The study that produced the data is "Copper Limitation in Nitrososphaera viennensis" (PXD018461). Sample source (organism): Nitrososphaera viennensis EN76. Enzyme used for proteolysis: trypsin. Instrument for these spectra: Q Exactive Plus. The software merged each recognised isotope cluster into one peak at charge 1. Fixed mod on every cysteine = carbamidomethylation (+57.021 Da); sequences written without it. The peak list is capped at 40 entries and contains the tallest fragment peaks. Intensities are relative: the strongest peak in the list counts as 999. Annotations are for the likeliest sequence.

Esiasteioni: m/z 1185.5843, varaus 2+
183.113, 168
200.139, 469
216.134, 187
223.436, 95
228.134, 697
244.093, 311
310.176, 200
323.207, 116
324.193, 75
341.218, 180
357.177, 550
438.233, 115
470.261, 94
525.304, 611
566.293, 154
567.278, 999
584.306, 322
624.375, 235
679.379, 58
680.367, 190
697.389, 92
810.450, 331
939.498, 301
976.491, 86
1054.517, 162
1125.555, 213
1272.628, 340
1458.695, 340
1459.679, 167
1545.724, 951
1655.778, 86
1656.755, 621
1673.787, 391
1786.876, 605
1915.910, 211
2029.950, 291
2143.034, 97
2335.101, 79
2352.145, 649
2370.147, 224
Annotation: 310.176: y2, 525.304: y4, 624.375: y5, 810.450: y6, 939.498: y7, 1054.517: y8, 1125.555: y9, 1272.628: y10, 1458.695: y12, 1545.724: y13, 1673.787: y14, 1786.876: y15, 1915.910: y16, 2029.950: y17, 2143.034: y18, 228.134: b2, 341.218: b3, 584.306: b5, 697.389: b6, 1655.778: y14-H2O, 1656.755: y14-NH3, 323.207: b3-H2O, 324.193: b3-NH3, 438.233: b4-NH3, 566.293: b5-H2O, 567.278: b5-NH3, 679.379: b6-H2O, 680.367: b6-NH3, 200.139: a2, 216.134: int(SK), 244.093: int(NE), 357.177: int(LNE), 470.261: int(LNEI)
ID: QVLNEIQSGEFADEWVSKYK
Chance of being right: 0.99
Monoisotopic mass: 2369.1539 Da
Precursor error: +0.0 ppm
Explained intensity: 88%
Species: Nitrososphaera viennensis
Residues the ladder does not order: Q1-V2, G9-E10, S17-K18, Y19-K20